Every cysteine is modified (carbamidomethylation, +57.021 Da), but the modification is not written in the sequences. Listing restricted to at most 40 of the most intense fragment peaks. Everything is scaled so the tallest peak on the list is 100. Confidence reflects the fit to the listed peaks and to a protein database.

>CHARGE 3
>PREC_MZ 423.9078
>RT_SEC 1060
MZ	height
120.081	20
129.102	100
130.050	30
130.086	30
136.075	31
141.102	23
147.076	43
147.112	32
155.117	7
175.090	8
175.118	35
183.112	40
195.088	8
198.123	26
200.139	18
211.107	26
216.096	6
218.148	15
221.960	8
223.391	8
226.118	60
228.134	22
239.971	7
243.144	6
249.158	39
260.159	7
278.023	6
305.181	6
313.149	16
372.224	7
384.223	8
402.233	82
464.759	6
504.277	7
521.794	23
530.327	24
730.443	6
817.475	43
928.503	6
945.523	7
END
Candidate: INPQSTVKPSAK
Confidence in the match: 99%
Modified residues: none | Bond coverage: 8 of 11 | From protein: Isoform 2 of COP9 signalosome complex subunit 7a (Cops7a, Q9CZ04-2) | Residues: 266-277 | Taxon: Mus musculus | Neutral mass: 1268.702 Da
Fragment matches: 129.10 y1-H2O; 130.09 y1-NH3; 147.11 y1; 200.14 a2; 211.11 b2-NH3; 218.15 y2; 228.13 b2; 305.18 y3; 313.15 internal PQS; 384.22 y4-H2O; 402.23 y4; 464.76 y9-NH3++; 521.79 y10++; 530.33 y5; 730.44 y7; 817.48 y8; 928.50 y9-NH3

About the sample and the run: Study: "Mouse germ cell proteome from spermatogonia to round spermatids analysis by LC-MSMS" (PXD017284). Organism(s): Mus musculus. Experimental condition: material: male germ cells; fraction: fraction 5. enzyme=trypsin. Instrument and fragmentation method: Q Exactive HF, HCD.